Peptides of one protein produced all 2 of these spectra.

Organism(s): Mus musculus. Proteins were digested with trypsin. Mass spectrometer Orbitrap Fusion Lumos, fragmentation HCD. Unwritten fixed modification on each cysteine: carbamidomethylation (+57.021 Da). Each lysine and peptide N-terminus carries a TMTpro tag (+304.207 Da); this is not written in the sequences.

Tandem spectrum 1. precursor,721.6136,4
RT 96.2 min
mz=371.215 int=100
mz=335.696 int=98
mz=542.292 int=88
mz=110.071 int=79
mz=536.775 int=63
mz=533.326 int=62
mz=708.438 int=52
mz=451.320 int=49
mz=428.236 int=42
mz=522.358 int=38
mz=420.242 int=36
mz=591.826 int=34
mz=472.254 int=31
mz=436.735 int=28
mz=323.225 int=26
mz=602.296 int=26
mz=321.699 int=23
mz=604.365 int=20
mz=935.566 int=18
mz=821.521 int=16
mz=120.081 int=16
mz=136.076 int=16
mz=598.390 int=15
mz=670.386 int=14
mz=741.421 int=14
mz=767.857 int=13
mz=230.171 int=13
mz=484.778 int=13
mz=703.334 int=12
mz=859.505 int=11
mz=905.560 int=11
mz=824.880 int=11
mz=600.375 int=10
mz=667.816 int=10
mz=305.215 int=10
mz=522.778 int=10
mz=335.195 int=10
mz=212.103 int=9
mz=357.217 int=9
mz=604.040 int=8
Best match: DLHAMAEMMAENYHNIWAK, probability 99%
Peak labels:
mz=371.215 int=100 <b4^2>
mz=335.696 int=98 <b3^2>
mz=542.292 int=88 <?>
mz=110.071 int=79 <H immonium>
mz=536.775 int=63 <b7^2>
mz=533.326 int=62 <b2>
mz=708.438 int=52 <y3>
mz=451.320 int=49 <y1>
mz=428.236 int=42 <?>
mz=522.358 int=38 <y2>
mz=420.242 int=36 <b1>
mz=591.826 int=34 <?>
mz=472.254 int=31 <b6^2>
mz=436.735 int=28 <b5^2>
mz=323.225 int=26 <?>
mz=602.296 int=26 <b8^2>
mz=321.699 int=23 <?>
mz=604.365 int=20 <?>
mz=935.566 int=18 <y5>
mz=821.521 int=16 <y4>
mz=120.081 int=16 <?>
mz=136.076 int=16 <Y immonium>
mz=598.390 int=15 <?>
mz=670.386 int=14 <b3>
mz=741.421 int=14 <b4>
mz=767.857 int=13 <b11^2>
mz=230.171 int=13 <?>
mz=484.778 int=13 <?>
mz=703.334 int=12 <b10^2>
mz=859.505 int=11 <?>
mz=905.560 int=11 <?>
mz=824.880 int=11 <b12^2>
mz=600.375 int=10 <?>
mz=667.816 int=10 <b9^2>
mz=305.215 int=10 <tag ion>
mz=522.778 int=10 <?>
mz=335.195 int=10 <?>
mz=212.103 int=9 <?>
mz=357.217 int=9 <?>
mz=604.040 int=8 <?>

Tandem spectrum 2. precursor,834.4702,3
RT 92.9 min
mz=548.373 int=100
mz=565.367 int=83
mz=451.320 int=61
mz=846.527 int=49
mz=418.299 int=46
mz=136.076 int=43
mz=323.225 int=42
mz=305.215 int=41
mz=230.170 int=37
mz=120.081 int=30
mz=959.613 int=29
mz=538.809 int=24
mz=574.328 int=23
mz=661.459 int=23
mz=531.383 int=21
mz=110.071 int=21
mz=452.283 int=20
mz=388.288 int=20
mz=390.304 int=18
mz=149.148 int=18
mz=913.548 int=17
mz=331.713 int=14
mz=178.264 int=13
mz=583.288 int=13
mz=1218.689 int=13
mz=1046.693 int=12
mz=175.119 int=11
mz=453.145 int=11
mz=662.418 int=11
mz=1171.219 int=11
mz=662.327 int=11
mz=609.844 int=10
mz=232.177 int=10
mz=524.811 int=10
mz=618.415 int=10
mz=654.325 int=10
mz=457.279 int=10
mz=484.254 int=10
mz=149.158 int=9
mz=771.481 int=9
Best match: FLPPPGYAACYEAVLPK, probability 90%
Peak labels:
mz=548.373 int=100 <y2>
mz=565.367 int=83 <b2>
mz=451.320 int=61 <y1>
mz=846.527 int=49 <?>
mz=418.299 int=46 <?>
mz=136.076 int=43 <Y immonium>
mz=323.225 int=42 <?>
mz=305.215 int=41 <tag ion>
mz=230.170 int=37 <?>
mz=120.081 int=30 <F immonium>
mz=959.613 int=29 <?>
mz=538.809 int=24 <?>
mz=574.328 int=23 <?>
mz=661.459 int=23 <y3>
mz=531.383 int=21 <?>
mz=110.071 int=21 <?>
mz=452.283 int=20 <b1>
mz=388.288 int=20 <?>
mz=390.304 int=18 <?>
mz=149.148 int=18 <?>
mz=913.548 int=17 <b6>
mz=331.713 int=14 <?>
mz=178.264 int=13 <?>
mz=583.288 int=13 <internal PPPGYA>
mz=1218.689 int=13 <b9>
mz=1046.693 int=12 <?>
mz=175.119 int=11 <?>
mz=453.145 int=11 <internal CYE>
mz=662.418 int=11 <b3>
mz=1171.219 int=11 <?>
mz=662.327 int=11 <?>
mz=609.844 int=10 <?>
mz=232.177 int=10 <?>
mz=524.811 int=10 <?>
mz=618.415 int=10 <?>
mz=654.325 int=10 <?>
mz=457.279 int=10 <?>
mz=484.254 int=10 <?>
mz=149.158 int=9 <?>
mz=771.481 int=9 <?>
Likely co-fragmented peptide: IISLDLPVAEVYKK (3+, m/z 834.19): b2 531.383, b3 618.415, b5 846.527, b6 959.613, y3 1046.693

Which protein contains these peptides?
Ryanodine receptor 2 (Ryr2, E9Q401).